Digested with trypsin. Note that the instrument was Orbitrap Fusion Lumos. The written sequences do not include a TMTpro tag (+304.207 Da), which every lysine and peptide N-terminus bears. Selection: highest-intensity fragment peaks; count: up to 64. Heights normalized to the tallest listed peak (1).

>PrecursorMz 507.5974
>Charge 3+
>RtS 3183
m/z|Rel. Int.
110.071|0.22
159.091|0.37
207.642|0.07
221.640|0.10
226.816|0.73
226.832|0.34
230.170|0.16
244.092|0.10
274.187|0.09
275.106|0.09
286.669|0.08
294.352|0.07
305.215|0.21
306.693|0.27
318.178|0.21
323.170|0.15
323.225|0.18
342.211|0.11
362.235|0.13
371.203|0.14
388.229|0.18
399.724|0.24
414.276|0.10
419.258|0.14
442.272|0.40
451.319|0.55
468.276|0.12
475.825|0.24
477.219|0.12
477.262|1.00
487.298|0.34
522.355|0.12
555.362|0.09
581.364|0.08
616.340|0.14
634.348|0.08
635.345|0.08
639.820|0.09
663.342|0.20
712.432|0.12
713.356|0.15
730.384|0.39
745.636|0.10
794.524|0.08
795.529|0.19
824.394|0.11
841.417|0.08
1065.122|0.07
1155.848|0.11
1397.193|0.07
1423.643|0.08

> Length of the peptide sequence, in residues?
A total of 10 residues.

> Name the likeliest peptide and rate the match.
- GDWQNEVNVR (0.99)

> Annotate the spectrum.
m/z 159.091: immonium W
m/z 274.187: y(2)
m/z 305.215: intact tag
m/z 362.235: b(1)
m/z 371.203: y(3)-NH3
m/z 388.229: y(3)
m/z 477.262: b(2)
m/z 487.298: y(4)
m/z 616.340: y(5)
m/z 635.345: a(3)
m/z 663.342: b(3)
m/z 713.356: y(6)-NH3
m/z 730.384: y(6)
m/z 841.417: y(7)-NH3

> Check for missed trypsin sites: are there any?
There are none.